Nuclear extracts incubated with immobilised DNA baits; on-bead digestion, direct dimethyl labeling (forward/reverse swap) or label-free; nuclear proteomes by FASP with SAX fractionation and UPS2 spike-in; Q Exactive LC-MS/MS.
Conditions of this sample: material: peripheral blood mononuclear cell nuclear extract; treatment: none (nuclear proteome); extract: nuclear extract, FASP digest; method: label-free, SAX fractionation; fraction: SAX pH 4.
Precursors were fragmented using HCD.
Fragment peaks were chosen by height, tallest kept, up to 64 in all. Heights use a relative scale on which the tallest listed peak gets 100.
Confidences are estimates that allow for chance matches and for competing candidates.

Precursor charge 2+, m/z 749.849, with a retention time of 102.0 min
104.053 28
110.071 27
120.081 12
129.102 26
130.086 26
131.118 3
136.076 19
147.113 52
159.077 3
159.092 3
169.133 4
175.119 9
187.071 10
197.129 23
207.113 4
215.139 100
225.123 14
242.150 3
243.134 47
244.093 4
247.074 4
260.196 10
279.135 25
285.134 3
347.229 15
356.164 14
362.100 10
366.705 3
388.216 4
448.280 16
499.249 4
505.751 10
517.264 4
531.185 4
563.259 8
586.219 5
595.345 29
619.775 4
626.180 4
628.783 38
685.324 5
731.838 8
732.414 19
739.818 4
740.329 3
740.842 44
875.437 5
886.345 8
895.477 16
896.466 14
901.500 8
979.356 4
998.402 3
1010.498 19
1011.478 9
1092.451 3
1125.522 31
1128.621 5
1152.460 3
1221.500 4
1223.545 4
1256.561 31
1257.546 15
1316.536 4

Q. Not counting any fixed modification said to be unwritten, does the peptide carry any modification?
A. Modifications to report: none.

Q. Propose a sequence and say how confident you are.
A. ELMDDYHFTSIK
Probability correct: 99%
Next best: n/a

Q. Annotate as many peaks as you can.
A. 104.053 immonium M, 110.071 immonium H, 120.081 immonium F, 129.102 y1-H2O, 130.086 y1-NH3, 136.076 immonium Y, 147.113 y1, 215.139 a2, 225.123 b2-H2O, 243.134 b2, 247.074 internal MD, 260.196 y2, 285.134 internal HF, 347.229 y3, 356.164 b3-H2O, 362.100 internal MDD, 366.705 y6++, 448.280 y4, 505.751 y8++, 531.185 internal DDYH, 563.259 y9++, 586.219 b5-H2O, 595.345 y5, 619.775 y10-H2O++, 628.783 y10++, 685.324 y11++, 732.414 y6, 740.842 prec-H2O++, 886.345 b7-H2O, 895.477 y7, 1010.498 y8, 1125.522 y9, 1152.460 b9, 1221.500 b10-H2O, 1256.561 y10

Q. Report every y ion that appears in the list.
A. y1, y2, y3, y4, y5, y6, y7, y8, y9, y10 and y11.

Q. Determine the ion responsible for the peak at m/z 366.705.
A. m/z 366.705 = y6++; the last 6 residues (HFTSIK), charge 2+.

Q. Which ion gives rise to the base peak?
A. The annotation at m/z 215.139 is a2, which stands for the first 2 residues (EL), charge 1+, minus CO.

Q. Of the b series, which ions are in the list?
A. b2 and b9.